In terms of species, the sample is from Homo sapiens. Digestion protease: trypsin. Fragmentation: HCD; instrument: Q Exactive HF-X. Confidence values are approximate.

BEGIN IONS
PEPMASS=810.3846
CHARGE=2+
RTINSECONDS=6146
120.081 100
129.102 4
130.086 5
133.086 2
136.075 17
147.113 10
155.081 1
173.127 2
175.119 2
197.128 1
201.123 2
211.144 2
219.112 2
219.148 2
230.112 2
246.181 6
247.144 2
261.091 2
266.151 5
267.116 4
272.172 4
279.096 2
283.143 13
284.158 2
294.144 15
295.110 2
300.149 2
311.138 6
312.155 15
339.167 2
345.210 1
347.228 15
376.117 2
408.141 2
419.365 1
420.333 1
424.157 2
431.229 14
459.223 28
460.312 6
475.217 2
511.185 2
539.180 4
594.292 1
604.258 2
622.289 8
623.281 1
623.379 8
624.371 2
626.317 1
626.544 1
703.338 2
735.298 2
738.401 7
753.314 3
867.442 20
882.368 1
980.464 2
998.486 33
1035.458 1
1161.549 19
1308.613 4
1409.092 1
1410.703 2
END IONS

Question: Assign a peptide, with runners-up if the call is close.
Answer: [Gln->pyro-Glu]-QTVFYMEDYLTVK [very strong]

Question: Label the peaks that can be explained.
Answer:
- imm F, 120.081
- y1-18, 129.102
- y1-17, 130.086
- imm Y, 136.075
- y1, 147.113
- internal-TV-28, 173.127
- internal-TV, 201.123
- internal-VF-28, 219.148
- y2, 246.181
- internal-VF, 247.144
- internal-ME, 261.091
- internal-YM-28, 267.116
- internal-DY, 279.096
- internal-FY-28, 283.143
- a3, 284.158
- b3-18, 294.144
- internal-YM, 295.110
- internal-FY, 311.138
- b3, 312.155
- y3, 347.228
- internal-MED, 376.117
- internal-EDY, 408.141
- a4, 431.229
- b4, 459.223
- y4, 460.312
- internal-YMED, 539.180
- a5, 594.292
- b5, 622.289
- y5, 623.379
- y6, 738.401
- y7, 867.442
- b7, 882.368
- y8-18, 980.464
- y8, 998.486
- y9, 1161.549
- y10, 1308.613

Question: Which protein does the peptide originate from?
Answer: Protein arginine N-methyltransferase 1 (PRMT1, Q99873), residues 314 to 326.